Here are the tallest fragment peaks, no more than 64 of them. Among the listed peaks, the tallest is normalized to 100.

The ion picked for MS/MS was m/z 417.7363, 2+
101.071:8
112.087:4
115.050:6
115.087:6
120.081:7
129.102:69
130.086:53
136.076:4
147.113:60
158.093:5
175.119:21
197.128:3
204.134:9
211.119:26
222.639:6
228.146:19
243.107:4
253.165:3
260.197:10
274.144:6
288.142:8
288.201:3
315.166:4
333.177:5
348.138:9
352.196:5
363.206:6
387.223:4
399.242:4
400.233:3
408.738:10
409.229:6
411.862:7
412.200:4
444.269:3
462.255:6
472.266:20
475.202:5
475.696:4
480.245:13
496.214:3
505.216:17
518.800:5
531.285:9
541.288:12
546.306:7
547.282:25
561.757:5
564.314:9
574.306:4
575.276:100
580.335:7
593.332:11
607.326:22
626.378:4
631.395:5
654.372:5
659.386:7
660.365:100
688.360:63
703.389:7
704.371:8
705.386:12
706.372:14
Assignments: 112.087 R-NH3 immonium | 120.081 F immonium | 129.102 y1-H2O | 130.086 y1-NH3 | 147.113 y1 | 211.119 b2-NH3 | 228.146 b2 | 260.197 y2 | 288.142 b5++ | 348.138 internal PFC | 363.206 y3 | 444.269 a4 | 472.266 b4 | 547.282 a5 | 575.276 b5 | 607.326 y5 | 660.365 a6 | 688.360 b6
Proposed peptides:
1) ARPFCLK, probable
PTMs: none | Formula: C38H63N11O8S | Share of listed intensity explained: 66% | From protein: Glutamate--tRNA ligase (gltX, B2UN91) | Residues: 298-304 | Neutral mass: 833.458 Da | Order not fixed by the main ion series: A1-R2, P3-F4
Likely co-fragmented peptide: GGQLFEGK, 2+, precursor 418.22. Ions: 115.050 b2 | 204.134 y2 | 243.107 b3 | 333.177 y3 | 480.245 y4 | 593.332 y5

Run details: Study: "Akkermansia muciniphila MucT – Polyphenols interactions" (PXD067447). The material is from Akkermansia muciniphila ATCC BAA-835. Protease used: trypsin. Fragmentation was carried out by HCD, with Orbitrap Exploris 480 as the instrument.